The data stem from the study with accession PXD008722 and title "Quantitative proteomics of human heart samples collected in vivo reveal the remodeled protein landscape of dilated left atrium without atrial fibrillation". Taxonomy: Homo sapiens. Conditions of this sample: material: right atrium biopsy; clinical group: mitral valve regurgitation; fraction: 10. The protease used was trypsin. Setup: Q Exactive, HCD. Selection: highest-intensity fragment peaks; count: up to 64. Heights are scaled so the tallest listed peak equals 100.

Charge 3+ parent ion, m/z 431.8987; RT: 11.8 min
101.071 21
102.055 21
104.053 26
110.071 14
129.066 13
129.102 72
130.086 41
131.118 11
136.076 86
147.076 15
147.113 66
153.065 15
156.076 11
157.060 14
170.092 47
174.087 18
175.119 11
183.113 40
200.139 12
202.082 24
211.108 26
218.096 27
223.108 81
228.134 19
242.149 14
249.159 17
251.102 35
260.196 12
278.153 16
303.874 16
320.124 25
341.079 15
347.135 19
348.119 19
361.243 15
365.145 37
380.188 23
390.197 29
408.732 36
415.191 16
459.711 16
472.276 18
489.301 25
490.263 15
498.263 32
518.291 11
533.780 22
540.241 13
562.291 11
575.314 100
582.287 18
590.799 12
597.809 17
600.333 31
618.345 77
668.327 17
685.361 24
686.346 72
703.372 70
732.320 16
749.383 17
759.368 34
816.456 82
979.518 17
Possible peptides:
1. LNSYIQGKNEK (99%)
Modifications: none | Molecular formula: C56H92N16O19 | Monoisotopic mass: 1292.6725 Da | Share of listed intensity explained: 62% | Bonds covered: 9 of 10 | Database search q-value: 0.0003 | Protein match: Heme-binding protein 2 (HEBP2, Q9Y5Z4) | Position in protein: 69-79 | Precursor neutral mass: 1292.674 Da | Stretches of unproven order: N9-E10
Labelled peaks:
101.071 21 immonium Q
102.055 21 immonium E
104.053 26 ?
110.071 14 ?
129.066 13 ?
129.102 72 y1-H2O
130.086 41 y1-NH3
131.118 11 ?
136.076 86 immonium Y
147.076 15 ?
147.113 66 y1
153.065 15 ?
156.076 11 ?
157.060 14 ?
170.092 47 ?
174.087 18 int NS-CO
175.119 11 ?
183.113 40 ?
200.139 12 a2
202.082 24 int NS
211.108 26 b2-NH3
218.096 27 ?
223.108 81 int SY-CO
228.134 19 b2
242.149 14 int IQ
249.159 17 ?
251.102 35 int SY
260.196 12 ?
278.153 16 ?
303.874 16 ?
320.124 25 ?
341.079 15 ?
347.135 19 int NSY-H2O
348.119 19 ?
361.243 15 ?
365.145 37 int NSY
380.188 23 ?
390.197 29 y3
408.732 36 y7^2
415.191 16 ?
459.711 16 ?
472.276 18 ?
489.301 25 ?
490.263 15 y8^2
498.263 32 ?
518.291 11 y4
533.780 22 y9^2
540.241 13 ?
562.291 11 ?
575.314 100 y5
582.287 18 y10-NH3^2
590.799 12 y10^2
597.809 17 ?
600.333 31 ?
618.345 77 ?
668.327 17 ?
685.361 24 y6-H2O
686.346 72 y6-NH3
703.372 70 y6
732.320 16 ?
749.383 17 ?
759.368 34 b7-NH3
816.456 82 y7
979.518 17 y8
Likely also present: NMEQTIK (2+), giving 260.196: y2 | 361.243: y3 | 489.301: y4 | 618.345: y5 | 749.383: y6